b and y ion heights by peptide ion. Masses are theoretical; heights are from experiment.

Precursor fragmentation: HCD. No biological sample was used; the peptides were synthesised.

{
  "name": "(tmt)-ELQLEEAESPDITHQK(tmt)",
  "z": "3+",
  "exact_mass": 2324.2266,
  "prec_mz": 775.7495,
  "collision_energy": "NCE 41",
  "peaks": [[321.200, 23, "y3++"], [359.213, 37, "b1"], [371.724, 6, "y4++"], [376.276, 54, "y1"], [428.266, 3, "y5++"], [472.297, 37, "b2"], [485.780, 2, "y6++"], [504.334, 80, "y2"], [534.306, 5, "y7++"], [577.822, 2, "y8++"], [600.355, 100, "b3"], [641.393, 39, "y3"], [713.440, 54, "b4"], [742.441, 26, "y4"], [842.482, 55, "b5"], [855.525, 7, "y5"], [970.552, 6, "y6"], [971.525, 45, "b6"], [1042.562, 19, "b7"], [1067.605, 10, "y7"], [1154.637, 4, "y8"], [1171.604, 13, "b8"], [1258.636, 5, "b9"], [1283.679, 1, "y9"], [1470.716, 3, "b11"]]
}

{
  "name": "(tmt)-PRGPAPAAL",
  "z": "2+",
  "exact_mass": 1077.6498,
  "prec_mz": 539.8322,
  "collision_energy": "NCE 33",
  "peaks": [[132.102, 11, "y1"], [203.139, 18, "y2"], [274.176, 1, "y3"], [319.203, 1, "b4++"], [354.721, 15, "b5++"], [371.229, 24, "y4"], [403.248, 22, "b6++"], [438.766, 70, "b7++"], [474.285, 100, "b8++"], [596.340, 2, "y7"], [708.435, 21, "b5"], [752.441, 1, "y8"], [876.525, 13, "b7"], [947.562, 6, "b8"]]
}

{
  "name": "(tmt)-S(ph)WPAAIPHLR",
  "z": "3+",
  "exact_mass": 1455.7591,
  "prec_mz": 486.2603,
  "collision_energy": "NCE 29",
  "peaks": [[175.119, 4, "y1"], [213.135, 4, "y3++"], [261.661, 39, "y4++"], [288.203, 4, "y2"], [318.203, 3, "y5++"], [397.169, 3, "b1"], [425.262, 7, "y3"], [437.767, 1, "y8++"], [522.315, 100, "y4"], [583.248, 4, "b2"], [635.399, 6, "y5"], [706.436, 10, "y6"], [751.338, 15, "b4"], [777.473, 3, "y7"], [822.375, 39, "b5"], [935.459, 5, "b6"]]
}

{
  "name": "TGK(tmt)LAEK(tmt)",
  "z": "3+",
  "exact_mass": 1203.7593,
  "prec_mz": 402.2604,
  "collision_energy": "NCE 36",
  "peaks": [[159.076, 23, "b2"], [258.671, 12, "b3++"], [376.276, 52, "y1"], [505.318, 91, "y2"], [516.334, 100, "b3"], [523.852, 9, "y5++"], [552.363, 9, "y6++"], [576.355, 65, "y3"], [629.418, 3, "b4"], [689.440, 8, "y4"]]
}

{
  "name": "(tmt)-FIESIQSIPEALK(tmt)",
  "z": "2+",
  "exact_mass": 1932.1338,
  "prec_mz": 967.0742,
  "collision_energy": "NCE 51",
  "peaks": [[376.276, 21, "y1"], [377.239, 100, "b1"], [489.360, 8, "y2"], [490.323, 32, "b2"], [560.397, 5, "y3"], [619.365, 45, "b3"], [706.397, 31, "b4"], [786.492, 4, "y5"], [819.481, 5, "b5"], [947.540, 4, "b6"]]
}

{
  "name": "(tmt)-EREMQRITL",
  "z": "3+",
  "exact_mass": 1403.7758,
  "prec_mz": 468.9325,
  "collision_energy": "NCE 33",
  "peaks": [[132.102, 100, "y1"], [233.150, 92, "y2"], [258.161, 58, "b2++"], [322.682, 46, "b3++"], [359.213, 27, "b1"], [388.202, 42, "b4++"], [452.231, 58, "b5++"], [502.335, 27, "y4"], [523.792, 50, "y8++"], [530.282, 19, "b6++"], [630.393, 50, "y5"], [761.434, 38, "y6"], [890.476, 23, "y7"]]
}

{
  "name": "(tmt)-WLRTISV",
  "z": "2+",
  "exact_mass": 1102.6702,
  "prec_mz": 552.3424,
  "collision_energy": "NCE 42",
  "peaks": [[118.086, 30, "y1"], [205.118, 95, "y2"], [393.745, 54, "b4++"], [416.250, 100, "b1"], [450.287, 30, "b5++"], [493.803, 41, "b6++"], [529.334, 86, "b2"], [575.351, 17, "y5"], [685.435, 6, "b3"], [688.435, 40, "y6"], [786.482, 10, "b4"]]
}